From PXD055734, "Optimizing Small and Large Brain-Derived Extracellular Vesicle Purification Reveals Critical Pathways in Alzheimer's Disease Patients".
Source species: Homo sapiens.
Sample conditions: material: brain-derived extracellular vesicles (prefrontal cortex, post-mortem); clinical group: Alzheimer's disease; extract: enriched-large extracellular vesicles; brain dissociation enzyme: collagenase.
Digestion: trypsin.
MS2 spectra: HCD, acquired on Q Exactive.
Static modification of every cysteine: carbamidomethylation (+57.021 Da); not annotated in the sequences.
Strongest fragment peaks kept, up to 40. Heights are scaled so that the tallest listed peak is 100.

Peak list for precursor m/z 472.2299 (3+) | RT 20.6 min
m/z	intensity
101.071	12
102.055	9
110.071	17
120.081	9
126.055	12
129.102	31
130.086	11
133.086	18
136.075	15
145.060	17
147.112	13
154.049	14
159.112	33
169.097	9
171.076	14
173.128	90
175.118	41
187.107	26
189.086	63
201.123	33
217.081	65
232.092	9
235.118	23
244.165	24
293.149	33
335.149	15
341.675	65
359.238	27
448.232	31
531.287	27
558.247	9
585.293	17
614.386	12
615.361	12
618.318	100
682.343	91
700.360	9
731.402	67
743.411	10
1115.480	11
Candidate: VSLSGSSDPHLCR (confidence 0.99)
Modifications: only the fixed ones
Formula: C57H95N19O21S
Calculated monoisotopic mass: 1413.6671 Da
Cleavages seen: 7 of 12
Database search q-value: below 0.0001
Source protein: Ectonucleoside triphosphate diphosphohydrolase 2 (ENTPD2, Q9Y5L3)
Position in protein: 299-311
Order not shown by the fragments: V1-S2, S4-D8
Labelled peaks: 682.343 y5, 173.128 int. SL-CO, 341.675 y5²⁺, 175.118 y1, 159.112 a2, 201.123 int. SL, 293.149 y4²⁺, 448.232 y3, 187.107 b2, 235.118 int. PH, 585.293 y4, 145.060 int. SG, 110.071 immonium H, 335.149 y2, 1115.480 y10, 232.092 int. SGS, 169.097 b2-H2O, 558.247 y10²⁺